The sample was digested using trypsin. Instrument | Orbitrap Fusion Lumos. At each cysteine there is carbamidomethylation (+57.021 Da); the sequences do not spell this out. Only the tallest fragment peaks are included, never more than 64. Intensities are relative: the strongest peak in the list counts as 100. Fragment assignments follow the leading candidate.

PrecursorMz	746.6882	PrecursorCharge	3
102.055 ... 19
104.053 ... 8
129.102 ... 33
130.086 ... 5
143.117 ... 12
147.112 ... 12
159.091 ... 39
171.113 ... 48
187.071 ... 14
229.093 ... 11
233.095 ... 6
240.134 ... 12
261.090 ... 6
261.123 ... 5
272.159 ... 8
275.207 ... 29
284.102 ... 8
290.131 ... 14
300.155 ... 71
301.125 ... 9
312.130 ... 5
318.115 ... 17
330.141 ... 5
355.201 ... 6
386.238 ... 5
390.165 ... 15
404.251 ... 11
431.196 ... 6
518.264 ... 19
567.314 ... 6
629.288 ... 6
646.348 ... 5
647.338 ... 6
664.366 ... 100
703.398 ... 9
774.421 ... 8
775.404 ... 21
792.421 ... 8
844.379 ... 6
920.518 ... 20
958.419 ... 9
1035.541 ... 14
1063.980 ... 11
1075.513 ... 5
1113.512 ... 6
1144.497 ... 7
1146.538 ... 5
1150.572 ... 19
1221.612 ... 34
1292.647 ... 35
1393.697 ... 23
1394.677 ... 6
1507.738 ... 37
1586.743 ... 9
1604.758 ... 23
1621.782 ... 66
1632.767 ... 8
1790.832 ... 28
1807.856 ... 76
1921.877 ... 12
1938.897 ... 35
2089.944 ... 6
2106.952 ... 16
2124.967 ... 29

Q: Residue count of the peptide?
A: Peptide length = 19 residues.

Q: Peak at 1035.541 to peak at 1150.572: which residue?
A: Taking the difference yields 115.031, in agreement with aspartate (D), residue mass 115.027.

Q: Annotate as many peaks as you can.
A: [(102.055, "imm(E)"), (104.053, "imm(M)"), (129.102, "y1-H2O"), (130.086, "y1-NH3"), (143.117, "a2"), (147.112, "y1"), (159.091, "imm(W)"), (171.113, "b2"), (187.071, "GE internal"), (229.093, "NN internal"), (233.095, "EM-CO internal"), (261.090, "EM internal"), (261.123, "PY internal"), (272.159, "a3"), (275.207, "y2"), (300.155, "b3"), (312.130, "NNT-H2O internal"), (330.141, "NNT internal"), (386.238, "y3-H2O"), (390.165, "PYE internal"), (404.251, "y3"), (431.196, "b4"), (518.264, "PYEK internal"), (567.314, "y4"), (647.338, "y5-NH3"), (664.366, "y5"), (774.421, "y6-H2O"), (775.404, "y6-NH3"), (792.421, "y6"), (920.518, "y7"), (1035.541, "y8"), (1150.572, "y9"), (1221.612, "y10"), (1292.647, "y11"), (1393.697, "y12"), (1507.738, "y13"), (1604.758, "y14-NH3"), (1621.782, "y14"), (1790.832, "y15-NH3"), (1807.856, "y15"), (1921.877, "y16-NH3"), (1938.897, "y16"), (2106.952, "y18-H2O"), (2124.967, "y18")]

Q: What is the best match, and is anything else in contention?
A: LGEMWNNTAADDKQPYEKK (0.99)

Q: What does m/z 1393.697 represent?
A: m/z 1393.697: y12, the last 12 residues (TAADDKQPYEKK), charge 1+.

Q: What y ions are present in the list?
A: y1, y2, y3, y4, y5, y6, y7, y8, y9, y10, y11, y12, y13, y14, y15, y16 and y18.

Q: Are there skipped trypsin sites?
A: Number missed: 2, directly after K13 and K18.

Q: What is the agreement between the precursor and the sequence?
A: With a calculated m/z of 746.6880, the error comes to +0.2 ppm.